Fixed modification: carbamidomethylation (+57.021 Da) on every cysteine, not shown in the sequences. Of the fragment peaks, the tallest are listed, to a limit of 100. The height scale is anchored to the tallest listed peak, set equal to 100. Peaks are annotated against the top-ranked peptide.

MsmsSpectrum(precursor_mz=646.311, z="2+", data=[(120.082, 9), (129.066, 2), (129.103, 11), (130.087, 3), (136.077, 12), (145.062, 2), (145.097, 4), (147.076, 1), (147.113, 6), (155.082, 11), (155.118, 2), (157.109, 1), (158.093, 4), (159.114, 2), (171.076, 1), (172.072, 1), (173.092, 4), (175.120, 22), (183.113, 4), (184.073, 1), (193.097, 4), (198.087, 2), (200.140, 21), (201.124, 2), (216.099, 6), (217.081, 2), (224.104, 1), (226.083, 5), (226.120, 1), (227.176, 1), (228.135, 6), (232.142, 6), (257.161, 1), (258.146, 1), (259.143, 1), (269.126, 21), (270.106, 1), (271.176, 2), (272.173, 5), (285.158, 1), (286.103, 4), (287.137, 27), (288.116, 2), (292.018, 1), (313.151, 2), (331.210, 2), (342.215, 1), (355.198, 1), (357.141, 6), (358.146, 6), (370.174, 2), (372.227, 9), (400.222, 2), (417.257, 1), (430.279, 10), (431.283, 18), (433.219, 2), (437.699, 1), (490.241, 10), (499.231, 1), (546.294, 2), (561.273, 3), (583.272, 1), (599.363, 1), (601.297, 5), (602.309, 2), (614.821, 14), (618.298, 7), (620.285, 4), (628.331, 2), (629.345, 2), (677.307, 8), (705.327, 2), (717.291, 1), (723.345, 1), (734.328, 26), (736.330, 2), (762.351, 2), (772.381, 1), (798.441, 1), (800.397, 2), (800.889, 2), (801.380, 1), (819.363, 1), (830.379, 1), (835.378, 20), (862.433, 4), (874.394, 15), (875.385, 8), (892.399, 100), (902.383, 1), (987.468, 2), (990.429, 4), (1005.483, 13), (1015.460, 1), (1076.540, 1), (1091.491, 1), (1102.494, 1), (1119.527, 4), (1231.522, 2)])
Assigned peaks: 175.120 (y1 +R), 232.142 (y2 +G), 331.210 (y3 +V), 620.285 (y5 +EC), 677.307 (y6 +G), 734.328 (y7 +G), 835.378 (y8 +T), 892.399 (y9 +G), 1005.483 (y10 +I), 1119.527 (y11 +N), 173.092 (b2 +AT), 287.137 (b3 +N), 400.222 (b4 +I), 801.380 (b9), 157.109 (y1-H2O), 158.093 (y1-NH3), 874.394 (y9-H2O), 437.699 (y9-H2O(2+)), 987.468 (y10-H2O), 1102.494 (y11-NH3), 155.082 (b2-H2O), 269.126 (b3-H2O), 145.097 (a2), 259.143 (a3), 372.227 (a4), 198.087 (TN-H2O internal), 200.140 (NI-CO internal), 216.099 (TN internal), 228.135 (NI internal), 285.158 (NIG internal)
Best candidate: ATNIGTGGECVGR (confidence 99%)
Modified residues: only the fixed ones; Molecular formula: C50H86N18O20S; Calculated monoisotopic mass: 1290.5986 Da; Intensity explained: 60%; Cleavages seen: 11 of 12; Measured neutral mass: 1290.607 Da

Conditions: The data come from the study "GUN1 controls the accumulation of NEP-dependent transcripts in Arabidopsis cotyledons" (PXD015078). The sample derives from Arabidopsis thaliana. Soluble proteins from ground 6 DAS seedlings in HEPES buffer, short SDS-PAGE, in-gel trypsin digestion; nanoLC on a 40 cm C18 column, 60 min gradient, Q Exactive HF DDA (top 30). Proteins were subjected to digestion with trypsin.